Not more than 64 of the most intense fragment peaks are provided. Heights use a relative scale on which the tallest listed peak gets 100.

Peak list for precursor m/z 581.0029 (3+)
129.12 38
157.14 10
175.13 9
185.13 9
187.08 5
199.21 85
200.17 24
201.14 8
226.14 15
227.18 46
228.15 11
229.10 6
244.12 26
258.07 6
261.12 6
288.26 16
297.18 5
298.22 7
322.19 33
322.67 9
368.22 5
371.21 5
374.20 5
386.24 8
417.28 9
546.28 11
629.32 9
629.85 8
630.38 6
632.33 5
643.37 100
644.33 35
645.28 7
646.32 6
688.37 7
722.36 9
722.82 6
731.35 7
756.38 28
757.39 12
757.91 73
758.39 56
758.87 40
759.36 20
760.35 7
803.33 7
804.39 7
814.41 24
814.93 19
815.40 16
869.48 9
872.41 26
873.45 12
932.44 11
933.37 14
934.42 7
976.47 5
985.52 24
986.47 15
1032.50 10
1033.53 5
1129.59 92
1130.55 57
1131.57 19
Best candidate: none found
Precursor neutral mass: 1739.987 Da

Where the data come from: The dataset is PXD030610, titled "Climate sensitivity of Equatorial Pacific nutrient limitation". Surface-seawater microbial communities were sampled at five major sites along a tropical Pacific transect running from iron-limited to nitrogen-limited waters, alongside nutrient-addition bioassays and fluorescence measurements. The metaproteomes, focused on Prochlorococcus nutrient-stress and photosystem proteins, were compared across the iron-to-nitrogen limitation transition. Digestion of the proteins employed trypsin. Instrument: Orbitrap Fusion. Fragment m/z values are accurate only to about 0.5.